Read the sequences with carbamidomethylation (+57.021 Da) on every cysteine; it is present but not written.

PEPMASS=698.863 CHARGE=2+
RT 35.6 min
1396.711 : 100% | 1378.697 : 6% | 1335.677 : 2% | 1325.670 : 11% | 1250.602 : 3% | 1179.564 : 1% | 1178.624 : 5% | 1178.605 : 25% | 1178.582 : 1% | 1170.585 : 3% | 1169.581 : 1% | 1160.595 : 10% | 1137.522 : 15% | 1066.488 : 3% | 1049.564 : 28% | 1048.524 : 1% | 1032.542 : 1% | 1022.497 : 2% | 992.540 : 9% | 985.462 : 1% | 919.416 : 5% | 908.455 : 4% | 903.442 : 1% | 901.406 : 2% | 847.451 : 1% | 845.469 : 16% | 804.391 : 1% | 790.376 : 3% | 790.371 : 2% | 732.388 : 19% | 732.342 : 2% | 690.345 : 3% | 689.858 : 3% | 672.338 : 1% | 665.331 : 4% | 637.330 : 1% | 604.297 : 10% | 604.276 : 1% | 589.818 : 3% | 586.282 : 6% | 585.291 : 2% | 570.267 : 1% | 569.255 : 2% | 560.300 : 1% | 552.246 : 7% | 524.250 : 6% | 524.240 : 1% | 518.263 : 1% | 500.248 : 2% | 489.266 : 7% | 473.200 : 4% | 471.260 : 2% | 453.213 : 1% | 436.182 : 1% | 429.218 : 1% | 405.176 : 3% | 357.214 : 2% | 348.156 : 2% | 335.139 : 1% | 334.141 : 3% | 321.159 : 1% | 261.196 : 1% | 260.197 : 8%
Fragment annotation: 260.20 -> y2+, 489.27 -> y4+, 604.30 -> y5+, 732.39 -> y6+, 845.47 -> y7+, 992.54 -> y8+, 1049.56 -> y9+, 1178.61 -> y10+, 1325.67 -> y11+, 348.16 -> b3+, 405.18 -> b4+, 552.25 -> b5+, 665.33 -> b6+, 908.46 -> b8+, 1022.50 -> b9+, 1137.52 -> b10+, 1250.60 -> b11+, 357.21 -> y3-H2O+, 471.26 -> y4-H2O+, 586.28 -> y5-H2O+, 1032.54 -> y9-NH3+, 1160.60 -> y10-H2O+, 524.25 -> a5+, 637.33 -> a6+, 689.86 -> precursor-H2O++, 690.35 -> precursor-NH3++, 1396.71 -> precursor+, 334.14 -> FEG internal, 473.20 -> KDND internal
Putative peptide: AFEGFIKDNDLK 0.99
Modifications: none; Bond coverage: 11 of 11; Order taken from the database: none

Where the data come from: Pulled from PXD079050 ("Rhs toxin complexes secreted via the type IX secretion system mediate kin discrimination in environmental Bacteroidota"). The analysed material came from Chryseobacterium nematophagum. Experimental condition: material: culture supernatant (secreted proteins); time: overnight culture; extract: TCA precipitation. The peptides come from proteins digested with trypsin. Data were collected on timsTOF HT.